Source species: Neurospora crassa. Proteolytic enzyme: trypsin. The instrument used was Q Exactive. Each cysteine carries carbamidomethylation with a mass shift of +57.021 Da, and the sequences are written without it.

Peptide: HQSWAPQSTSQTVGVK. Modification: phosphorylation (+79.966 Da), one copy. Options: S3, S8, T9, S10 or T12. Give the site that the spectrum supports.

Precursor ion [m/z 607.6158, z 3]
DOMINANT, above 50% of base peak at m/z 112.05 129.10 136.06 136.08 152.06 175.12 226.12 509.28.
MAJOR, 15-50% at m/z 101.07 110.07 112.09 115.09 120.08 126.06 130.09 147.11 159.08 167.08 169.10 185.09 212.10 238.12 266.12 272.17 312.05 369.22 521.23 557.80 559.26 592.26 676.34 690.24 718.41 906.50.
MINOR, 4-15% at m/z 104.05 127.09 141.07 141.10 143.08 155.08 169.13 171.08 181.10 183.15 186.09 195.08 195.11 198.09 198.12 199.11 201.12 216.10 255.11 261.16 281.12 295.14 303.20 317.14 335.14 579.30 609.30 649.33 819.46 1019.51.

When tested against b5 at 690.24 and y9 at 906.50, the placement at S3 holds and the placement at S8 does not. b5 at 690.24, y8 at 819.46 and y9 at 906.50 will fit S3 but will not fit T9. Checked against b5 at 690.24, y7 at 718.41 and y9 at 906.50: S3 fits, no fit for S10. Site: S3. Peptide: HQS[+79.9663]WAPQSTSQTVGVK.

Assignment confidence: high
Matched peaks: y1-H2O = 129.10, y1 = 147.11, imm. H = 110.07, b5 = 690.24, b5-H3PO4 = 592.26, b4-H3PO4 = 521.23, b2 = 266.12, y9 = 906.50, y1-NH3 = 130.09, imm. Q = 101.07, y7 = 718.41, y3 = 303.20, b3-H3PO4 = 335.14, y8 = 819.46